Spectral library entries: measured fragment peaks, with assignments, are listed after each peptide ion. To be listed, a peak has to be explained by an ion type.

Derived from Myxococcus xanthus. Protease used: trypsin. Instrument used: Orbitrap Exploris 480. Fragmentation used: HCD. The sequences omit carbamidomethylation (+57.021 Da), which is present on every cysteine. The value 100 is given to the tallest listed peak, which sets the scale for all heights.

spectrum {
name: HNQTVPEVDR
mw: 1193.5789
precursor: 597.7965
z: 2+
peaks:
252.109  85 <b2>
362.158  25 <b3-H2O>
380.169  12 <b3>
389.217  11 <y3>
441.200  5 <internal PEVD>
463.208  9 <b4-H2O>
481.217  14 <b4>
529.267  7 <y9 2+>
562.272  21 <b5-H2O>
580.281  49 <b5>
588.785  29 <prec-H2O 2+>
589.288  63 <prec-NH3 2+>
615.308  93 <y5>
714.378  26 <y6>
806.386  6 <b7>
815.428  50 <y7>
925.469  8 <y8-H2O>
926.454  22 <y8-NH3>
943.483  80 <y8>
1020.474  10 <b9>
1040.496  11 <y9-NH3>
1057.527  100 <y9>
}
Posterior probability: 99%